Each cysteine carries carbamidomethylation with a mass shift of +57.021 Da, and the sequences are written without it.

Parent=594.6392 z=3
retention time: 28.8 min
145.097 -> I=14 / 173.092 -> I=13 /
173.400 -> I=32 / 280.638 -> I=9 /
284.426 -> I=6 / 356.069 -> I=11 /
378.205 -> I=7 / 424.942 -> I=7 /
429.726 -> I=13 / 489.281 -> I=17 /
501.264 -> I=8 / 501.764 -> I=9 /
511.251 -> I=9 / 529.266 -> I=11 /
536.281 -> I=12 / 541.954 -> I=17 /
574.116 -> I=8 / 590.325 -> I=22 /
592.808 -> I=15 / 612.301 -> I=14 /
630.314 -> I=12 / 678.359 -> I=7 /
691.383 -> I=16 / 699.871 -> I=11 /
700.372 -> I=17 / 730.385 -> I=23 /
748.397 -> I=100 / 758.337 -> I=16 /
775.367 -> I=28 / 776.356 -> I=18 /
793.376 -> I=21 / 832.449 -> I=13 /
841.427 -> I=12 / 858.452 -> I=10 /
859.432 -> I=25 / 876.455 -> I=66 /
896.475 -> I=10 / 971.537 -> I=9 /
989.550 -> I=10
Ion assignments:
y4+: 489.28
y5+ +T: 590.33
y6+ +T: 691.38
y7+ +G: 748.40
y8+ +Q: 876.46
y9+ +L: 989.55
b2+ +TA: 173.09
b5+ +ENL: 529.27
b6+ +T: 630.31
b7+ +Y: 793.38
y7-H2O+: 730.39
y8-H2O+: 858.45
y8-NH3+: 859.43
y8-H2O++: 429.73
y9-H2O+: 971.54
b5-H2O+: 511.25
b6-H2O+: 612.30
b7-H2O+: 775.37
b7-NH3+: 776.36
a2+: 145.10
int(LTY): 378.21
Sequence: TAENLTYLQGTTNVTR [99%]
PTMs: none
Molecular formula: C75H124N22O28
Monoisotopic mass: 1780.8955 Da
Error: +0.1 ppm
Matched intensity: 68%
Cleavages seen: 9 of 15
Protein's organism: Ferrimicrobium acidiphilum
Measured neutral mass: 1780.896 Da
Order not shown by the fragments: T1-A2, E3-L5, N13-R16

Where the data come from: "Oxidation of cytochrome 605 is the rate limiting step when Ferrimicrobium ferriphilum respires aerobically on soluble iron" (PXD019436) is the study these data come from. organism=Ferrimicrobium acidiphilum DSM 19497. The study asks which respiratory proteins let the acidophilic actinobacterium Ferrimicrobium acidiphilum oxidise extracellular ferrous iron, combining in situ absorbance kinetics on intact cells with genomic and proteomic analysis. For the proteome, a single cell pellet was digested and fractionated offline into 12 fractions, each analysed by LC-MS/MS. Cells lysed in 1% SDS with sonication, reduced with TCEP, alkylated with iodoacetamide, chloroform-methanol precipitated, trypsin digested, SepPak cleaned, basic reverse phase fractionated into 12 fractions; nano C18 LC on Orbitrap Fusion, DDA HCD. Sample details: run type: fraction series; strain: DSM 19497; material: cells; fraction: basic reverse phase fraction 08. Protease used: trypsin. Run on Orbitrap Fusion, fragmented with HCD.